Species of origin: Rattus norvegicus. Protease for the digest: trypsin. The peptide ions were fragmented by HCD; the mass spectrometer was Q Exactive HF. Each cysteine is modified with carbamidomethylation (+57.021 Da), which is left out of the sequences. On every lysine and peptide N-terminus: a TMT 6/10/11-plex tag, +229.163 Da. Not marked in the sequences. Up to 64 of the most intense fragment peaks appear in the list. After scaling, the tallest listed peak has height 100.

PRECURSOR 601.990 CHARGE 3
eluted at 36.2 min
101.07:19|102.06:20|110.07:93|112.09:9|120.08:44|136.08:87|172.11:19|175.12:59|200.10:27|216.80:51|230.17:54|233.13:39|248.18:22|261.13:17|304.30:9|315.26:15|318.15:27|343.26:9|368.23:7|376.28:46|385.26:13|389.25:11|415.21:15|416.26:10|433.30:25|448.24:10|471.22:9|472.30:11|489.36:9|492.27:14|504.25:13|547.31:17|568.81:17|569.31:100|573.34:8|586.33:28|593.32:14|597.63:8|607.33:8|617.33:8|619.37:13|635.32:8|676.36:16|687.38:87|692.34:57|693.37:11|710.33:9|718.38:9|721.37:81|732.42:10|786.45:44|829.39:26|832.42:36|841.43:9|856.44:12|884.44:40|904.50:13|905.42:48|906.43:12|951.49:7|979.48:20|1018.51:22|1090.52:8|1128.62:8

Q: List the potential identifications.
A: AM[Oxidation]VEN[Deamidated]GGLVTSNPLR
Probability correct: 95%

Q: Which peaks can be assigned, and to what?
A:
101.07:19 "?"|102.06:20 "imm(E)"|110.07:93 "?"|112.09:9 "imm(R-NH3)"|120.08:44 "?"|136.08:87 "?"|172.11:19 "?"|175.12:59 "y1"|200.10:27 "?"|216.80:51 "?"|230.17:54 "intact tag"|233.13:39 "?"|248.18:22 "?"|261.13:17 "?"|304.30:9 "?"|315.26:15 "?"|318.15:27 "?"|343.26:9 "?"|368.23:7 "y3-NH3"|376.28:46 "?"|385.26:13 "y3"|389.25:11 "?"|415.21:15 "?"|416.26:10 "?"|433.30:25 "?"|448.24:10 "b2"|471.22:9 "?"|472.30:11 "?"|489.36:9 "?"|492.27:14 "?"|504.25:13 "?"|547.31:17 "b3"|568.81:17 "?"|569.31:100 "y5-NH3"|573.34:8 "?"|586.33:28 "y5"|593.32:14 "?"|597.63:8 "?"|607.33:8 "?"|617.33:8 "?"|619.37:13 "?"|635.32:8 "?"|676.36:16 "b4"|687.38:87 "y6"|692.34:57 "?"|693.37:11 "?"|710.33:9 "?"|718.38:9 "?"|721.37:81 "?"|732.42:10 "?"|786.45:44 "y7"|829.39:26 "?"|832.42:36 "?"|841.43:9 "?"|856.44:12 "?"|884.44:40 "?"|904.50:13 "?"|905.42:48 "b7"|906.43:12 "?"|951.49:7 "?"|979.48:20 "?"|1018.51:22 "b8"|1090.52:8 "?"|1128.62:8 "y11"